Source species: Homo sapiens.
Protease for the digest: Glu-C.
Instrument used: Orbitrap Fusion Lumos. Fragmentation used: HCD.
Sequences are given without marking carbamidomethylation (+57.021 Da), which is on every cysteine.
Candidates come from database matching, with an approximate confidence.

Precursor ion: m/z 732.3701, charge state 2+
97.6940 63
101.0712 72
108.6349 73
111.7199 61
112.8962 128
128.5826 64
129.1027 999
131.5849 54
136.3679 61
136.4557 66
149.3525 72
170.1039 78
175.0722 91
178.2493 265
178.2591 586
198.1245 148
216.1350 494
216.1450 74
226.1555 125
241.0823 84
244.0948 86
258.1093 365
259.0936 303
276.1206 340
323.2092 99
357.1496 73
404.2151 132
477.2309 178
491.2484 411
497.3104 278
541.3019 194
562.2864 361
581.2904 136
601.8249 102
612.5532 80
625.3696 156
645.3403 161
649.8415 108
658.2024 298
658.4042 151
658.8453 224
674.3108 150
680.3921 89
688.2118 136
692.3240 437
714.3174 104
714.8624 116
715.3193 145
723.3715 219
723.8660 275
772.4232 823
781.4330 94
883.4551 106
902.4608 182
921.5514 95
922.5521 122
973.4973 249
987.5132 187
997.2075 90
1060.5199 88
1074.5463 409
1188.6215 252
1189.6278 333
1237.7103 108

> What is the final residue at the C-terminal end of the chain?
E, glutamate.

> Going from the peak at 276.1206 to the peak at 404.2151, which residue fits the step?
Gap of 128.0945 observed, consistent with residue mass 128.0950 for lysine (K).

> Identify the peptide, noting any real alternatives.
SSSKSSQPLASKQE [99%]

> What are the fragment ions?
101.0712 -> imm. Q, 175.0722 -> b2, 198.1245 -> int(SK-H2O), 216.1350 -> int(SK), 244.0948 -> b3-H2O, 258.1093 -> y2-H2O, 259.0936 -> y2-NH3, 276.1206 -> y2, 404.2151 -> y3, 477.2309 -> b5, 491.2484 -> y4, 497.3104 -> int(PLASK), 562.2864 -> y5, 601.8249 -> y11^2, 625.3696 -> int(PLASKQ), 645.3403 -> y12^2, 649.8415 -> b13-H2O^2, 658.8453 -> b13^2, 674.3108 -> b7-H2O, 692.3240 -> b7, 723.3715 -> precursor-H2O^2, 723.8660 -> precursor-NH3^2, 772.4232 -> y7, 883.4551 -> y8-NH3, 902.4608 -> b9, 973.4973 -> b10, 987.5132 -> y9, 1074.5463 -> y10, 1188.6215 -> b12, 1189.6278 -> b12 isotope

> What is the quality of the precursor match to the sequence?
The error is -0.5 ppm relative to the theoretical m/z of 732.3705.

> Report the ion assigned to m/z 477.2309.
The ion at m/z 477.2309 is b5, corresponding to the first 5 residues (SSSKS), charge 1+.